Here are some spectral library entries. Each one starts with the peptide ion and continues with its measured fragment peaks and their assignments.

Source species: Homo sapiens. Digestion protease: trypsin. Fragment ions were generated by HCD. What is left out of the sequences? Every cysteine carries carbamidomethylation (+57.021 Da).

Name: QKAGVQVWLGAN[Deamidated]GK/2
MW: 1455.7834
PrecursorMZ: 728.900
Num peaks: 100
101.071 12 a1
102.055 3
110.072 69
112.087 4
115.087 3
120.081 18
127.087 3
129.066 8
129.103 81 y1-H2O
130.086 12 y1-NH3
136.076 13
139.087 3
143.118 10
147.113 22 y1
158.092 3
159.091 5 immonium W
167.094 3
169.135 3
171.113 10
175.119 37
178.134 8
183.113 4
187.108 3 y2-NH3
187.127 4
187.144 100
187.160 4
195.088 12
195.114 3
196.145 4
197.129 10
201.124 5
204.134 23 y2
209.141 15
214.155 10
215.139 28
222.124 4
223.156 39
228.135 5
234.146 10
237.136 4
239.150 16 b2-H2O
240.134 12 b2-NH3
242.151 9
243.134 4
249.052 12
251.068 4
251.152 21
257.161 3 b2
267.063 9
290.163 3
292.105 3
293.162 4
299.140 3
299.172 4
308.170 4
311.172 3 b3-NH3
319.161 12 y3
325.185 3
332.193 4
353.179 4
379.206 5
385.223 3 b4
388.290 4
410.200 3
439.267 3
447.221 11 y5
458.265 4
466.278 11 b5-H2O
497.249 3
514.274 10
560.302 3 y6
563.286 5
595.321 13 b6-NH3
632.367 5
634.327 4
672.339 12
685.424 3
703.339 5
719.406 4
719.888 4 p-H2O^2+
745.444 4
746.384 5 y7
753.370 3
769.441 5
773.388 11
829.381 3
844.426 21
845.451 9 y8
860.467 5
919.487 4
929.475 3
956.474 3 y9-NH3
957.489 4
973.509 4 y9
975.501 43
1087.531 5
1129.591 3 y11
1200.624 3 y12
1205.622 10
1215.588 9
Match confidence: 99%